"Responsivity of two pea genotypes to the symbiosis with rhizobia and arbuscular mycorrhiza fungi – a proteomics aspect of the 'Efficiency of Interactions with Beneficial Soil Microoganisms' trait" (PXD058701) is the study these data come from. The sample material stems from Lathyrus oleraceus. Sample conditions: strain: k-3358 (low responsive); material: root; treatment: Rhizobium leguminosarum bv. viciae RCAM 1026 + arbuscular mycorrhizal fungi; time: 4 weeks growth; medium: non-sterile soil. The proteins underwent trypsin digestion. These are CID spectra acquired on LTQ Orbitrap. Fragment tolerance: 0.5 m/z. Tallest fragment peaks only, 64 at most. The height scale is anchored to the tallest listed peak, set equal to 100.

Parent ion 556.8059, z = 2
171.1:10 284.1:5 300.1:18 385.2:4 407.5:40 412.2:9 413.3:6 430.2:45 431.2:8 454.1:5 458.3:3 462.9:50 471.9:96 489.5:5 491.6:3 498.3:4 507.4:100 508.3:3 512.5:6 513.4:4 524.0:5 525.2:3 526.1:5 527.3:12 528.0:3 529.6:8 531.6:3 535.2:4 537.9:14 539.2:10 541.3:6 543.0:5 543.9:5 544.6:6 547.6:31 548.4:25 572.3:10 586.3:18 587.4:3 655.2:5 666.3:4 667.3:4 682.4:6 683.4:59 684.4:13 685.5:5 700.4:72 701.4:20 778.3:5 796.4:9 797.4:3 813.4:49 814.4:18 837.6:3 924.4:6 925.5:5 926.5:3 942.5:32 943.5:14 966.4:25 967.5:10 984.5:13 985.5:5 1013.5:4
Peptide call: VAEINRPGEK
Conf.: 0.99
Other contenders: nothing close
Modified residues: none
Intensity explained: 75%
Bonds covered: 7 of 9
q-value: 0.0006
Observed mass: 1111.597 Da
Assignments:
| m/z | ion |
|---|---|
| 430.2 | y4 |
| 586.3 | y5 |
| 700.4 | y6 |
| 813.4 | y7 |
| 407.5 | y7^2 |
| 942.5 | y8 |
| 471.9 | y8^2 |
| 1013.5 | y9 |
| 507.4 | y9^2 |
| 171.1 | b2 |
| 300.1 | b3 |
| 527.3 | b5 |
| 683.4 | b6 |
| 966.4 | b9 |
| 412.2 | y4-H2O |
| 682.4 | y6-H2O |
| 796.4 | y7-NH3 |
| 924.4 | y8-H2O |
| 666.3 | b6-NH3 |
| 385.2 | a4 |
| 547.6 | p-H2O^2 |
| 431.2 | y4 M+1 |
| 587.4 | y5 M+1 |
| 684.4 | b6 M+1 |
| 701.4 | y6 M+1 |
| 797.4 | y7-NH3 M+1 |
| 814.4 | y7 M+1 |
| 943.5 | y8 M+1 |
| 967.5 | b9 M+1 |